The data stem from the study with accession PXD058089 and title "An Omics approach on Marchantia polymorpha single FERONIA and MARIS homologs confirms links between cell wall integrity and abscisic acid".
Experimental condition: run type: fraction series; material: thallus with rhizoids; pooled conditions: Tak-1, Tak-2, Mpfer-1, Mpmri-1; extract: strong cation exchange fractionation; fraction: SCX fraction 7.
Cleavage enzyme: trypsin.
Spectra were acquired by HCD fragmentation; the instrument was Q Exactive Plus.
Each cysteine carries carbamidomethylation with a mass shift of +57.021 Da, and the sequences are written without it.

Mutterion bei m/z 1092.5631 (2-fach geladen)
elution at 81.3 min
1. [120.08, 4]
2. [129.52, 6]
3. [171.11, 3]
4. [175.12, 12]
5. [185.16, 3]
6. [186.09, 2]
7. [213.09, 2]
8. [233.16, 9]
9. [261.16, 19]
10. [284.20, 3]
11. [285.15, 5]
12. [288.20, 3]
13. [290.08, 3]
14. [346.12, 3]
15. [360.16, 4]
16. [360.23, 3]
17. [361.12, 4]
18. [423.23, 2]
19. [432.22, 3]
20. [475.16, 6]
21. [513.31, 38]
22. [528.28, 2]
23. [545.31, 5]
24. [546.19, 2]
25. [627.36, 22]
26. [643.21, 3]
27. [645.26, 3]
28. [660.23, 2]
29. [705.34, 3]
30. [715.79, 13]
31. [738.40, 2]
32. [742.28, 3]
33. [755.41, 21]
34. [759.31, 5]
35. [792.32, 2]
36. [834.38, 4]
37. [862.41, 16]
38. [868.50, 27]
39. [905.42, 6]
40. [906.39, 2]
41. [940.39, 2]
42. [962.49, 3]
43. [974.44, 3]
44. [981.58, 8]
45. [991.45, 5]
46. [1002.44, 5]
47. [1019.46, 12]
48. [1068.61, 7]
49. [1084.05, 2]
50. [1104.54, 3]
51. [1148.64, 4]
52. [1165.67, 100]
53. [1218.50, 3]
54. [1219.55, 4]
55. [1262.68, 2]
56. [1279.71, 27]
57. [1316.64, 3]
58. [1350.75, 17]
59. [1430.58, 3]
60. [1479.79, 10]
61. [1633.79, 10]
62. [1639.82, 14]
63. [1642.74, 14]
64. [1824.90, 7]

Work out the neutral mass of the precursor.
By the relation M = (m/z − 1.00728) × 2, M is 2183.112 Da.

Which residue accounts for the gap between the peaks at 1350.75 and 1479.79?
Subtraction gives 129.04, which matches the residue mass of glutamate (E) (129.04).

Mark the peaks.
| m/z | ion |
|---|---|
| 1165.67 | y10 |
| 513.31 | y4 |
| 868.50 | y7 |
| 1279.71 | y11 |
| 627.36 | y5 |
| 755.41 | y6 |
| 261.16 | b2 |
| 1350.75 | y12 |
| 1639.82 | y14 |
| 1019.46 | b9 |
| 175.12 | y1 |
| 1479.79 | y13 |
| 233.16 | a2 |
| 981.58 | y8 |
| 1068.61 | y9 |
| 1824.90 | y16 |
| 905.42 | b8 |
| 475.16 | internal GQCE |
| 1002.44 | b9-NH3 |
| 285.15 | internal VGQ |
| 545.31 | b5 |
| 1148.64 | y10-NH3 |
| 361.12 | internal CEA |
| 120.08 | F immonium |
| 834.38 | b7 |
| 346.12 | internal GQC |
| 288.20 | y2 |
| 290.08 | internal CE |
| 360.23 | b3 |
| 705.34 | b6 |
| 962.49 | y17++ |
| 1316.64 | b12 |
| 432.22 | internal FVGQ |
| 1084.05 | prec-NH3++ |
| 186.09 | internal GQ |
| 528.28 | b5-NH3 |
| 1262.68 | y11-NH3 |

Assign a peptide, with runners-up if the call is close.
LFVGQCEANPSLLQNPQLR
Conf.: 0.99